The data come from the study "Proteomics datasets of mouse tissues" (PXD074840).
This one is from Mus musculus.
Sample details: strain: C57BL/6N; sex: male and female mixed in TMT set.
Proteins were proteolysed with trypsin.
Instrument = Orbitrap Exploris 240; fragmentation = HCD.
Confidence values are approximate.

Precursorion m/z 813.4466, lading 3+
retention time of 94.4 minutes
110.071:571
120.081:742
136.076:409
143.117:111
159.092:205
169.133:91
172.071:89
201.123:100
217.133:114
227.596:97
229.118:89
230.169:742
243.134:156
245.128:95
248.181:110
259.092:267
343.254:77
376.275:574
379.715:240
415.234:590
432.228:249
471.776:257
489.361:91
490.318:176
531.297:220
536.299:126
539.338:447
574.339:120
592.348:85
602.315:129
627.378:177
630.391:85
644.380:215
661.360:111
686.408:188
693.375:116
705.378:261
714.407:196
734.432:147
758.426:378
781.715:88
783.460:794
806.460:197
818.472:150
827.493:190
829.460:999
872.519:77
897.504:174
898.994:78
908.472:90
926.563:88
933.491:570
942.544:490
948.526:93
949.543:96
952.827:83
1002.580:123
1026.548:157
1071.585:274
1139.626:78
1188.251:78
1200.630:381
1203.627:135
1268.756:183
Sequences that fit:
- [+229.1629]-SDVLNALEEVIENPFYK[+229.1629]	confident, 99%
Calculated mass: 2437.3146 Da; Matched intensity: 56%
Peaks accounted for:
829.460 b6
783.460 y4
120.081 immonium F
230.169 tag ion
376.275 y1
942.544 b7
539.338 y2
136.076 immonium Y
1200.630 b9
758.426 b5
1071.585 b8
259.092 internal-EE
432.228 b2
531.297 b3
644.380 b4
686.408 y3
897.504 y5
1026.548 y6
243.134 internal-LE
217.133 internal-PF-CO
201.123 internal-EV-CO
245.128 internal-PF
229.118 internal-EV
1139.626 y7
Looks chimeric with: [+229.1629]-GISSMLDVNGLFSLAHITQLVLSHNK[+229.1629], 4+, precursor 813.96. Ions: y2 490.318, b4 574.339, y3 627.378, b5 705.378, y4 714.407, y5 827.493, y6 926.563, b7 933.491, b10 1203.627, y9 1268.756